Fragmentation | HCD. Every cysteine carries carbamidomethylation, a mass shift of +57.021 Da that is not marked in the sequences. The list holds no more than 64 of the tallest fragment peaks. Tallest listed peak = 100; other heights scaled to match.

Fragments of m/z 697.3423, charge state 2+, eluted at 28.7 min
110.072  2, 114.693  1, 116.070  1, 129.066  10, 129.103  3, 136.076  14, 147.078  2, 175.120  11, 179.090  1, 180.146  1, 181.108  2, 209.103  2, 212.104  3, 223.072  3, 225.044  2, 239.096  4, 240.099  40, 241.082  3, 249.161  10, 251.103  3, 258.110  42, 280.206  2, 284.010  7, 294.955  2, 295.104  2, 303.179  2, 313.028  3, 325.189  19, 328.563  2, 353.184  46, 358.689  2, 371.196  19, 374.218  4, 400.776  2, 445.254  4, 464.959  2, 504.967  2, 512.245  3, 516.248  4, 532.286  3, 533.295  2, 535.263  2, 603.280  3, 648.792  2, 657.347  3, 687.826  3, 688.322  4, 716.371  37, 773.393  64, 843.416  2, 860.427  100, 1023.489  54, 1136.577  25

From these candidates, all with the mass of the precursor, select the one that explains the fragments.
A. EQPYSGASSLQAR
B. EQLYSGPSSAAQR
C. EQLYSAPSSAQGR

Option B.

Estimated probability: 99%
Peak labels: {"860.427": "y9", "773.393": "y8", "1023.489": "y10", "353.184": "b3-H2O", "258.110": "b2", "240.099": "b2-H2O", "716.371": "y7", "1136.577": "y11", "371.196": "b3", "136.076": "imm Y", "175.120": "y1", "516.248": "b4-H2O", "445.254": "y4", "374.218": "y3", "532.286": "y5", "251.103": "internal YS", "241.082": "b2-NH3", "603.280": "b5-H2O", "512.245": "y10++", "358.689": "y7++", "303.179": "y2"}